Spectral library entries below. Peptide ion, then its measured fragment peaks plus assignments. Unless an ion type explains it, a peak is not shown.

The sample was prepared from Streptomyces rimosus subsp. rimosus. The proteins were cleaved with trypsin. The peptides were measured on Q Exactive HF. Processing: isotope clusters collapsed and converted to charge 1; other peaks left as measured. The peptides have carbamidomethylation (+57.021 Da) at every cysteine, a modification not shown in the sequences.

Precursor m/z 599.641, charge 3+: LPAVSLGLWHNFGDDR
860.368;100 y7+, 290.147;83 y2+, 175.120;73 y1+, 211.145;72 b2+, 1416.670;72 y12+, 723.307;66 y6+,
1046.447;64 y8+, 183.150;49 a2+, 1216.550;40 y10+, 258.145;38 AVS internal, 609.270;36 y5+, 159.091;32 imm(W),
1515.741;30 y13+, 1586.778;30 y14+, 268.167;21 PAV internal, 282.181;20 b3+, 444.184;19 y4-H2O+, 1329.640;19 y11+,
1683.843;16 y15+, 608.781;15 y10++, 240.135;10 AVS-H2O internal, 462.198;9 y4+, 638.387;8 b7+, 158.092;7 y1-NH3+,
706.282;7 y6-NH3+
Confidence: 99%

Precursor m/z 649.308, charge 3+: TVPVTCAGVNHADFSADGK
173.129;100 a2+, 1549.671;84 y15+, 1745.795;46 y17+, 204.135;40 y2+, 810.362;33 y8+, 1217.556;27 y12+,
1648.744;27 y16+, 739.326;26 y7+, 201.124;25 b2+, 1288.592;24 y13+, 1448.623;23 y14+, 624.297;21 y6+,
947.424;17 y9+, 1061.468;17 y10+, 319.162;15 y3+, 1532.648;14 y15-NH3+, 298.176;14 b3+, 147.113;12 y1+,
1728.773;9 y17-NH3+, 390.203;9 y4+, 477.234;8 y5+, 186.125;8 y2-H2O+, 274.102;7 SAD internal, 1431.605;6 y14-NH3+,
187.107;6 y2-NH3+, 766.340;5 y15-H2O++
Confidence: 99%